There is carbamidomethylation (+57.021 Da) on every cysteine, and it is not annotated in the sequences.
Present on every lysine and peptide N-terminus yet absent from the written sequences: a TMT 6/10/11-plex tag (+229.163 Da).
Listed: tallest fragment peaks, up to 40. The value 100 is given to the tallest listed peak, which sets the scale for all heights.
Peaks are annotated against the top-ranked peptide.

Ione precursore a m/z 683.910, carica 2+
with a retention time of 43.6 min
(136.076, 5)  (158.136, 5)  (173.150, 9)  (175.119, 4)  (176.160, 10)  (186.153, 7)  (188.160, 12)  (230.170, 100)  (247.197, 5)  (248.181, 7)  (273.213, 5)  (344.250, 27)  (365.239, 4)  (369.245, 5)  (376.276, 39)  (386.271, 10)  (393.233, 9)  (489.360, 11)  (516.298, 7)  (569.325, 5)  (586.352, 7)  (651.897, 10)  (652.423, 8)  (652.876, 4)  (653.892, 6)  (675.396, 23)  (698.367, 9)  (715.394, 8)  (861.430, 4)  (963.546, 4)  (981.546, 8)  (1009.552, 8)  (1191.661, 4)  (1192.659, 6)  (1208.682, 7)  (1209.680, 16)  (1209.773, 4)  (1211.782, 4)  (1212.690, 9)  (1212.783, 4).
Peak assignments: 376.28 is y(1) | 489.36 is y(2) | 652.42 is y(3) | 981.55 is y(6) | 386.27 is b(1) | 586.35 is b(3) | 715.39 is b(4) | 569.33 is b(3)-NH3 | 698.37 is b(4)-NH3 | 861.43 is b(5)-NH3 | 675.40 is prec-NH3^2 | 136.08 is Imm-Y | 230.17 is cleaved tag
Potential peptides:
1. RAEEYLK, probability 0.99
Modified residues: only the fixed ones; Chemical formula: C56[13C]8H105N13[15N]2O17; Calculated mass: 1365.8022 Da; Matched intensity: 54%; Cleavages seen: 5 of 6; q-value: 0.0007

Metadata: Protease: trypsin. Instrument: Q Exactive HF, HCD.